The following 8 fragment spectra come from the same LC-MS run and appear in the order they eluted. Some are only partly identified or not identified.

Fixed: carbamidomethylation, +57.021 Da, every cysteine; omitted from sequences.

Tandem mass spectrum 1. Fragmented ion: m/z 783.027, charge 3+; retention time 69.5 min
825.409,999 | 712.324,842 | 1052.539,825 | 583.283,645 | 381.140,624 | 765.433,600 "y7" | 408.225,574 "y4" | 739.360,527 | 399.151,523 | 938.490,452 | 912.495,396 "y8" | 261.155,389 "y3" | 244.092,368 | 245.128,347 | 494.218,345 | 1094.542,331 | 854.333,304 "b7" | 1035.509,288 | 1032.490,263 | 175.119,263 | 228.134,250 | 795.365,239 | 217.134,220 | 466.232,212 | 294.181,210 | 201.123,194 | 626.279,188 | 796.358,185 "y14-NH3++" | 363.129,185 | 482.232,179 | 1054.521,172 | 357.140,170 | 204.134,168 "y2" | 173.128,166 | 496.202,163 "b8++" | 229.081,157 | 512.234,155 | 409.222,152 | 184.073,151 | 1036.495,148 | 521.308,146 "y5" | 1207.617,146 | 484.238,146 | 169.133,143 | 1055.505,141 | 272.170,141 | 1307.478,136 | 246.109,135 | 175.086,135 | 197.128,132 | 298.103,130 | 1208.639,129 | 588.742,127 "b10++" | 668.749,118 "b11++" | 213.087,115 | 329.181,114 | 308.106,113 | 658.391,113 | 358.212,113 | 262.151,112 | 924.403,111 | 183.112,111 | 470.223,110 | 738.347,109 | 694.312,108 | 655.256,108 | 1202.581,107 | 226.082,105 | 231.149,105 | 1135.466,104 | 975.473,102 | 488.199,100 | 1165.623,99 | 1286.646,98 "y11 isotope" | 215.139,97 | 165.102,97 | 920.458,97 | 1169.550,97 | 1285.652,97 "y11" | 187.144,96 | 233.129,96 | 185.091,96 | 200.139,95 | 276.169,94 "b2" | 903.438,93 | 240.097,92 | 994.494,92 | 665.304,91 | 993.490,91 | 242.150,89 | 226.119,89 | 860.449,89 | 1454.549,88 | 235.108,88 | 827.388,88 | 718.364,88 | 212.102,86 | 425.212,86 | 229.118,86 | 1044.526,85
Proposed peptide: KFCSESDHANCVFPFIFGGK, probability 99%
Explained intensity: 17%
Bond coverage: 12 of 19
Stretches of unproven order: K1-F2, C3-D7, P14-F15, G19-K20

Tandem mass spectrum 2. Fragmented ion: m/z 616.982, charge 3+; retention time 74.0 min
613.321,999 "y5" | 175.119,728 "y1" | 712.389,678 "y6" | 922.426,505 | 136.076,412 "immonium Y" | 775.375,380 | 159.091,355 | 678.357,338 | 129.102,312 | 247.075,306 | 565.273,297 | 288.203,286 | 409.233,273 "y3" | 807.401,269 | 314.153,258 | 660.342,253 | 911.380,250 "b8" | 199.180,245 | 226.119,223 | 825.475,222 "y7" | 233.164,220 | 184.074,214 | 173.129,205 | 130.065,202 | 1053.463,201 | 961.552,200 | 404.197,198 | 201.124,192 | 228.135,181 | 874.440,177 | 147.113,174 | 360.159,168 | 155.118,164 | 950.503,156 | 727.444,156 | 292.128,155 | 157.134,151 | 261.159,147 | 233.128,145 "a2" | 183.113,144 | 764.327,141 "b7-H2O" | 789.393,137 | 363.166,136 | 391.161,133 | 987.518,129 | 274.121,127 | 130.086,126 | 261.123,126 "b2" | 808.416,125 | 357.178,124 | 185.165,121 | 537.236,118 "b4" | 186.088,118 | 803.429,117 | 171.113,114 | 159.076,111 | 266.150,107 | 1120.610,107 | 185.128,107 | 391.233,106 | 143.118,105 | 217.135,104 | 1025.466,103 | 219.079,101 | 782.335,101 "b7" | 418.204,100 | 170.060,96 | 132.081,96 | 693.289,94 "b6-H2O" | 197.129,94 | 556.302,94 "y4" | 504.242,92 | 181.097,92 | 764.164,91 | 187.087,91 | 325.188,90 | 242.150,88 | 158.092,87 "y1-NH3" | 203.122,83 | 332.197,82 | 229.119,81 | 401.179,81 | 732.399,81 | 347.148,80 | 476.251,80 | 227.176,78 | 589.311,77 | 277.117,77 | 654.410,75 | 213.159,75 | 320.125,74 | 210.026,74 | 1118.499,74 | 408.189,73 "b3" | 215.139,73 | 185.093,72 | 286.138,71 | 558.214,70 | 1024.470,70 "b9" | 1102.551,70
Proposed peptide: PYFESSAELLVGFPHR, probability 99%
Explained intensity: 27%
Bond coverage: 11 of 15
Stretches of unproven order: P1-Y2, S5-A7, P14-H15

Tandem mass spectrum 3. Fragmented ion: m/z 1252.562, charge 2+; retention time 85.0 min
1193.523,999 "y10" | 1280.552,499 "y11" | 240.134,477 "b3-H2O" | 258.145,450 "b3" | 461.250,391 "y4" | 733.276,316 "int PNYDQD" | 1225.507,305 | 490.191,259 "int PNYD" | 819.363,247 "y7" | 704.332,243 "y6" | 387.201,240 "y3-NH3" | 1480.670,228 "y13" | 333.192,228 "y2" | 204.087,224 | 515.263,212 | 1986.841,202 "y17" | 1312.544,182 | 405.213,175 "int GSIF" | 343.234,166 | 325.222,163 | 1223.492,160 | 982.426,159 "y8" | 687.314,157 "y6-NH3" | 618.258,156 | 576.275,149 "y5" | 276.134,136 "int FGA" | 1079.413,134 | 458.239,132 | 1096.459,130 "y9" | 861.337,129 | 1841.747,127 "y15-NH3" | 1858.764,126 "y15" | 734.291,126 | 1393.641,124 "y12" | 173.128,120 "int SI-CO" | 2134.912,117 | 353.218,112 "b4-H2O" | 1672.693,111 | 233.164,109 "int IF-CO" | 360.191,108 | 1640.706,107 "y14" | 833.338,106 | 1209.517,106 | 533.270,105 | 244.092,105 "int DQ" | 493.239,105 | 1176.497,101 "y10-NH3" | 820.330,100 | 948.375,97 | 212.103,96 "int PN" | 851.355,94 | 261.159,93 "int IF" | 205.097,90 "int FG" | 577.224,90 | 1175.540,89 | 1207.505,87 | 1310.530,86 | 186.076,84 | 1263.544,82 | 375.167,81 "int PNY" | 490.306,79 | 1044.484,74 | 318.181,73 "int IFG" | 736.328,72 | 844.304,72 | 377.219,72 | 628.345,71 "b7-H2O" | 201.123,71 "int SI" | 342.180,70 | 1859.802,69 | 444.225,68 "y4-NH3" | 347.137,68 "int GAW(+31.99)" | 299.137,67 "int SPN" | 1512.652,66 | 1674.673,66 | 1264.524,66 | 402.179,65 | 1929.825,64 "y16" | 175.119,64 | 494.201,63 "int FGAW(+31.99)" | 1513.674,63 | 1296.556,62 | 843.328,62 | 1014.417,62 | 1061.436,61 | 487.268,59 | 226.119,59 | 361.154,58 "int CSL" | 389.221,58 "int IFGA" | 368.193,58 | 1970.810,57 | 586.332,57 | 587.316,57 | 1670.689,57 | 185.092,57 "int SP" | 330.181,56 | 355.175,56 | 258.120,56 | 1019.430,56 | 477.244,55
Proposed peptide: IGSIFGAW(+31.99)CSLSPNYDQDGAWK, probability 90%
Explained intensity: 59%
Bond coverage: 16 of 21
Stretches of unproven order: I1-S3, I4-F5, G19-A20, W21-K22

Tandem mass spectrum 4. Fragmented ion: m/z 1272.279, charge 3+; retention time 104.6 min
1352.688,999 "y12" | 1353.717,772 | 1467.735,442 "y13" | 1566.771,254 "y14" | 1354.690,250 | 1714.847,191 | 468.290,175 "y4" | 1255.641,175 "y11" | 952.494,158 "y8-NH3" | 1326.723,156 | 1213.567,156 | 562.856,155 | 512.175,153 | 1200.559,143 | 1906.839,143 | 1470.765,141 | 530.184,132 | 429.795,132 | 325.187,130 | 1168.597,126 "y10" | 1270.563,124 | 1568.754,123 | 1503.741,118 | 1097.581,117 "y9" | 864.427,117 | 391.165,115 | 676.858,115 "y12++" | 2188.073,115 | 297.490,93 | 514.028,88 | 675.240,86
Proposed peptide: SLPSSVGECYSLNTFQDLTFVDPSAQQMLEAHIK selected as M+2, probability 60%

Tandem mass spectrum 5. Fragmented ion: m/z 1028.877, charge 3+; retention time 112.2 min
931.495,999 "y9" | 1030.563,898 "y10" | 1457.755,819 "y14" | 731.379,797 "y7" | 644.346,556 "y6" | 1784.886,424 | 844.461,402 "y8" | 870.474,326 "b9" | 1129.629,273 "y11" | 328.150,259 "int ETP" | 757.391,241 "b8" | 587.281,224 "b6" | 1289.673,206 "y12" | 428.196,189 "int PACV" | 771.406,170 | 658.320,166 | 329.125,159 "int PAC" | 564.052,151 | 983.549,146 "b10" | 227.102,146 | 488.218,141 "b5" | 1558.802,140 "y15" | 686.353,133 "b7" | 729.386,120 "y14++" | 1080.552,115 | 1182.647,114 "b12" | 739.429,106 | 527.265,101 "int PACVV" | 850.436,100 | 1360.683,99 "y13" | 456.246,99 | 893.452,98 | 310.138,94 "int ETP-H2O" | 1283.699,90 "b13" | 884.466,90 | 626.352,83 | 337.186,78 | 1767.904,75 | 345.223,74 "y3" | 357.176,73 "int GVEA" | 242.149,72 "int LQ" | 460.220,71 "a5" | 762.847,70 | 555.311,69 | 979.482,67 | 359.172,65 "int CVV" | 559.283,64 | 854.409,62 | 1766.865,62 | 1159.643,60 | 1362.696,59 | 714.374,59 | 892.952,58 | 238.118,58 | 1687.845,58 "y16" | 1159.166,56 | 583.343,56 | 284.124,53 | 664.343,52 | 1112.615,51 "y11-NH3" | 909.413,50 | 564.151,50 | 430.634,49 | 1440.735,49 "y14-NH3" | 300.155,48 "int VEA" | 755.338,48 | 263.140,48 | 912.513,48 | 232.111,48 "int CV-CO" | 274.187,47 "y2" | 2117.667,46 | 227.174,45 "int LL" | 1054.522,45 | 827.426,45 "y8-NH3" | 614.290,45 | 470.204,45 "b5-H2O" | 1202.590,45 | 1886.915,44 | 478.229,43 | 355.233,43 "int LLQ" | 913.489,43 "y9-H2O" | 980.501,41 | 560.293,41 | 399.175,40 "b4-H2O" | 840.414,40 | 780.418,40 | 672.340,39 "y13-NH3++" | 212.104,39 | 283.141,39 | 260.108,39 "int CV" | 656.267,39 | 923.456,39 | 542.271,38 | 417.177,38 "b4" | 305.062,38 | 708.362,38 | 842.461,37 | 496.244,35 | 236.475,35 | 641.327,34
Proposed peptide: MGVEAVVALLQATP(+15.99)ETPACVVSLSGNQAVR selected as M+1, probability 90%
Explained intensity: 68%
Bond coverage: 22 of 29
Stretches of unproven order: M1-E4, Q11-A12, G25-Q27, V29-R30

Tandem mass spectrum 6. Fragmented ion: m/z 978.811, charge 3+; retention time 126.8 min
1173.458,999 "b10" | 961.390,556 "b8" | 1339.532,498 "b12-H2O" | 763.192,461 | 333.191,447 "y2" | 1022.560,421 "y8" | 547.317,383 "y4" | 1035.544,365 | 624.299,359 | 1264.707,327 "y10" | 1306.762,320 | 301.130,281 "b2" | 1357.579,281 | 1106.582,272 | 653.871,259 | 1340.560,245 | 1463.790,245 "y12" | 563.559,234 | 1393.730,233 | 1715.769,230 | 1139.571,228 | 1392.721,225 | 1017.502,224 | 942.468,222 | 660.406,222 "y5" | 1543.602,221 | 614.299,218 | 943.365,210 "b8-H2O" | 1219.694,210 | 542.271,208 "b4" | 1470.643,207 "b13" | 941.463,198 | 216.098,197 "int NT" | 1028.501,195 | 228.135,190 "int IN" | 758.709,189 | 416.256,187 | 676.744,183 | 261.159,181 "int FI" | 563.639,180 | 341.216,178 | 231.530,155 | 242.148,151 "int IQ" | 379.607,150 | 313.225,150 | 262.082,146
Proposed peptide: HYIQCDGSPDPSIAQEINTFITLWK selected as M+1, probability 90%
Explained intensity: 46%
Bond coverage: 10 of 24
Stretches of unproven order: H1-Y2, I3-Q4, C5-S8, P9-D10, P11-I13, A14-Q15, E16-I17, N18-F20, T22-L23, W24-K25

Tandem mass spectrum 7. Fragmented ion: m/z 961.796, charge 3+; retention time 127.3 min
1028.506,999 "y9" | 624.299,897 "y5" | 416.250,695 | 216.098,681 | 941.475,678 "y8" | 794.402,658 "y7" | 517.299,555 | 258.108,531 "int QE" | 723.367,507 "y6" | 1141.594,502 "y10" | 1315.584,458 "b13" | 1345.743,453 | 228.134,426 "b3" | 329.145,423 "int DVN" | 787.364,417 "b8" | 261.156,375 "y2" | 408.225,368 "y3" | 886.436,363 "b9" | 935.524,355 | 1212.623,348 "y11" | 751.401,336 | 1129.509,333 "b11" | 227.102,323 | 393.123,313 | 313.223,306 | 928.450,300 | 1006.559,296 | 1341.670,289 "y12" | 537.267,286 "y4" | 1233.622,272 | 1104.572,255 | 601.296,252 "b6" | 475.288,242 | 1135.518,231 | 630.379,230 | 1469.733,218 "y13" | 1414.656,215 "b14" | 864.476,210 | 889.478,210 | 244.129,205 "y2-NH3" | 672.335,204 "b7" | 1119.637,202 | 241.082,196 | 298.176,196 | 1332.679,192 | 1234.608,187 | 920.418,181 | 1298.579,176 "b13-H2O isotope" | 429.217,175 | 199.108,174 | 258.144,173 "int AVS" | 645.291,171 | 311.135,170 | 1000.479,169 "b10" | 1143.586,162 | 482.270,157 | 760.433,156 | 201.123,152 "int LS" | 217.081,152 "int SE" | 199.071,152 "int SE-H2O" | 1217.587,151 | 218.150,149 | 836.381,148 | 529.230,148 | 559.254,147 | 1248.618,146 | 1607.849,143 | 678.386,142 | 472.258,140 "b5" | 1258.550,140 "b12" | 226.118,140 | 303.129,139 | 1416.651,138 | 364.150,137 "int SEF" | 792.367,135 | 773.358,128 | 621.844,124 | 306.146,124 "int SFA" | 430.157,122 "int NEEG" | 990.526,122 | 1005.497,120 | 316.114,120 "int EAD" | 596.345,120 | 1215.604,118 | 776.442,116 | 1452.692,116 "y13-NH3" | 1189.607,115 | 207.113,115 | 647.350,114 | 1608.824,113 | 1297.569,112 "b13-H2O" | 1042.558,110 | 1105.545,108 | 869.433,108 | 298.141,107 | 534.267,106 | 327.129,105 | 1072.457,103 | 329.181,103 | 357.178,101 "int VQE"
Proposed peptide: LGGLMEADVNEEGVQEALSFAVSEFNK, probability 99%
Explained intensity: 49%
Bond coverage: 22 of 26
Source protein: Uncharacterized protein (JEQ12_004284, A0A6P9FQW5)
Species: Ovis aries
Stretches of unproven order: L1-G3, L4-M5, N26-K27

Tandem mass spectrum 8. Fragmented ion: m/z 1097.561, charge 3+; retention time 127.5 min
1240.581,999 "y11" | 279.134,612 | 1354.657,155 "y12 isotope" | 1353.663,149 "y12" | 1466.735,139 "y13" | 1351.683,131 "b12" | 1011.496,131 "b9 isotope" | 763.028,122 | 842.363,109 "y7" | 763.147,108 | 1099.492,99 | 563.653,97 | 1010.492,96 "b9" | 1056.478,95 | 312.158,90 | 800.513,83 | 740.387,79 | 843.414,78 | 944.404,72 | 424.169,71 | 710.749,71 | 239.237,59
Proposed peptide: SMAVWQHGIILDITEQLLPSLTSSSENYR selected as M+2, probability 90%
Explained intensity: 52%
Bond coverage: 6 of 28
Source protein: Maestro heat like repeat family member 2B (MROH2B, A0AC11B5U8)
Species: Ovis aries
Stretches of unproven order: S1-I9, I10-D12, I13-Q16, P19-T22, S23-R29

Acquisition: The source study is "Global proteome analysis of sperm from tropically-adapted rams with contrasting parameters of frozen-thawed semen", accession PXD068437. The sample comes from Ovis aries. Sample details: strain: hair sheep. The proteins had been digested by trypsin. Tandem mass spectra were obtained on Q Exactive Plus.